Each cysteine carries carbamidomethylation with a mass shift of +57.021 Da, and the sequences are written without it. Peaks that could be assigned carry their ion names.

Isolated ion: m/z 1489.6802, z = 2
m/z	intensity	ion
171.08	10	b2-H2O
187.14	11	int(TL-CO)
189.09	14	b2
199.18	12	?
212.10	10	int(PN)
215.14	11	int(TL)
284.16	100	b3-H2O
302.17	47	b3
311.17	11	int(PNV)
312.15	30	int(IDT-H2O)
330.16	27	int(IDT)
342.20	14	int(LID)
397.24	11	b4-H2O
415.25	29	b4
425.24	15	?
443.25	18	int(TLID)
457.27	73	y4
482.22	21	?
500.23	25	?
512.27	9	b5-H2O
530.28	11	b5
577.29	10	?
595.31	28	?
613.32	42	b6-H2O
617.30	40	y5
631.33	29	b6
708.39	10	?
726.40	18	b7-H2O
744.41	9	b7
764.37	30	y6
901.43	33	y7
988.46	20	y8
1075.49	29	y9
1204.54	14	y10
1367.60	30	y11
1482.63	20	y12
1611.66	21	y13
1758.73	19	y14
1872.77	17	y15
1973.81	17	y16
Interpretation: STLIDTLFNTNFEDYESSHFCPNVK 0.99
Calculated monoisotopic mass: 2977.3440 Da; Precursor mass error: +0.6 ppm; Bond coverage: 19 of 24; Protein match: Septin-10 (SEPTIN10, Q9P0V9); Location: 80-104; Organism: Homo sapiens; Observed mass: 2977.346 Da; Residues whose order the peaks leave open: S1-T2, F8-N9, P22-K25

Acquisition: Sample: Homo sapiens. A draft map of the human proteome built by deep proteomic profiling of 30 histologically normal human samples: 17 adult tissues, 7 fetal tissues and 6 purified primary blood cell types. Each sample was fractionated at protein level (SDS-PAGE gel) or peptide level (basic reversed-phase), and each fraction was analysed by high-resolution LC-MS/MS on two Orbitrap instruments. Conditions of this sample: clinical group: histologically normal; time: fetal; material: heart; extract: basic reversed-phase peptide fractionation; method: basic reversed-phase fractionation, LTQ Orbitrap Elite; fraction: 18. The peptides come from proteins digested with trypsin. The fragmentation method was HCD.